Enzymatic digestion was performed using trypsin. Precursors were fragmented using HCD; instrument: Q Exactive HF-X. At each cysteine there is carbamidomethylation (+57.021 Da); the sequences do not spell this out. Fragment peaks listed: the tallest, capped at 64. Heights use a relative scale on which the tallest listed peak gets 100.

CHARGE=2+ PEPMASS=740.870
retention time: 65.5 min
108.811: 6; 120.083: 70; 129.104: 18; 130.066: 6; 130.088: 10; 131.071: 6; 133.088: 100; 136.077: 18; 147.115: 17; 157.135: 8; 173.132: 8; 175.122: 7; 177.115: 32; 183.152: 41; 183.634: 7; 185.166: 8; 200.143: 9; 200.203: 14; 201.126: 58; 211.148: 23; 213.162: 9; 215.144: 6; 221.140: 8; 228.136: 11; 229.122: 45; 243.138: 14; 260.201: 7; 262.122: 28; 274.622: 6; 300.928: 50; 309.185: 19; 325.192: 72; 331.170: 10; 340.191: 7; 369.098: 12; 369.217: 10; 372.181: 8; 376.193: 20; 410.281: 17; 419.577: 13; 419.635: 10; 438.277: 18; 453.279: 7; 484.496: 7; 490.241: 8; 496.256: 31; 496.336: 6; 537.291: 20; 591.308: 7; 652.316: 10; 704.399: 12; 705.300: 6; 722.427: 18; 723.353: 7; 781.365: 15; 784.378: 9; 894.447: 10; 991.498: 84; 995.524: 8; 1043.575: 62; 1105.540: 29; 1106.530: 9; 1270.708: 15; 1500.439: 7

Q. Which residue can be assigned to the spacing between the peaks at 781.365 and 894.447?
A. Difference 113.082, in line with leucine or isoleucine (L/I) (residue mass 113.084).

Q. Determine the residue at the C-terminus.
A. K = lysine.

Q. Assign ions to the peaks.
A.
* 147.115 = y1
* 537.291 = y4
* 652.316 = y5
* 781.365 = y6
* 894.447 = y7
* 991.498 = y8
* 496.256 = y8 2+
* 1105.540 = y9
* 229.122 = b2
* 376.193 = b3
* 490.241 = b4
* 129.104 = y1-H2O
* 130.088 = y1-NH3
* 201.126 = a2
* 325.192 = internal NPI
* 340.191 = internal PIE
* 120.083 = immonium F

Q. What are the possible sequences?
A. {"DLFNPIEDFGWK": 0.99}

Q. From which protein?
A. CatB-related O-acetyltransferase (RAK27_01825, A0AAW9JYX9, Carnobacterium maltaromaticum), residues 55 to 66.

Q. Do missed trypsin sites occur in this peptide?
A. Zero.

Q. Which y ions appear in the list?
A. y1, y4, y5, y6, y7, y8 and y9.